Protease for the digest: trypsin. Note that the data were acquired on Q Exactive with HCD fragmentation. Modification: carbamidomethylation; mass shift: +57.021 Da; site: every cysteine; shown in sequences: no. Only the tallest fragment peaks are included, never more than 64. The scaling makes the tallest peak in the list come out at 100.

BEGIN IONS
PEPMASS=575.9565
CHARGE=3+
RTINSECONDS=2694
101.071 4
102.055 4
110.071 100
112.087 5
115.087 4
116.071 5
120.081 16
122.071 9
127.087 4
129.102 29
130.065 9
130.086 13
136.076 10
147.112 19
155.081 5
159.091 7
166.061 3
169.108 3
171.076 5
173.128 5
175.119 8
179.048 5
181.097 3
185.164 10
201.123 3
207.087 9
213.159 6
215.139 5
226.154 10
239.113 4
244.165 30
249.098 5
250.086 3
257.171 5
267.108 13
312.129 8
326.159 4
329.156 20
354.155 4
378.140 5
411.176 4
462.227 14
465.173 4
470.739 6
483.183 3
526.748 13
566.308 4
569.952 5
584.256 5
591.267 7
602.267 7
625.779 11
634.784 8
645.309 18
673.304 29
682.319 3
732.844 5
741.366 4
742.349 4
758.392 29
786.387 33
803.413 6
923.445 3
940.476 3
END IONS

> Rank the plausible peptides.
1. RGDWSAIHEESITPK (near certain)

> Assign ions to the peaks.
ion	m/z
imm(E)	102.055
imm(H)	110.071
imm(R-NH3)	112.087
y1-H2O	129.102
y1-NH3	130.086
y1	147.112
imm(W)	159.091
int SI-CO	173.128
int SI	201.123
int IT	215.139
y2-H2O	226.154
int HE-CO	239.113
y2	244.165
int HE-H2O	249.098
int HE	267.108
b3-NH3	312.129
b3	329.156
b8++	462.227
y8++	470.739
int HEES	483.183
b9++	526.748
prec-H2O+++	569.952
b5-H2O	584.256
b10++	591.267
b5	602.267
b11-H2O++	625.779
b11++	634.784
a6	645.309
b6	673.304
b12-H2O++	682.319
b13-H2O++	732.844
a7	758.392
b7	786.387
y7	803.413
b8	923.445
y8	940.476

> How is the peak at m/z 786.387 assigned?
The signal at m/z 786.387 corresponds to b7, namely the first 7 residues (RGDWSAI), charge 1+.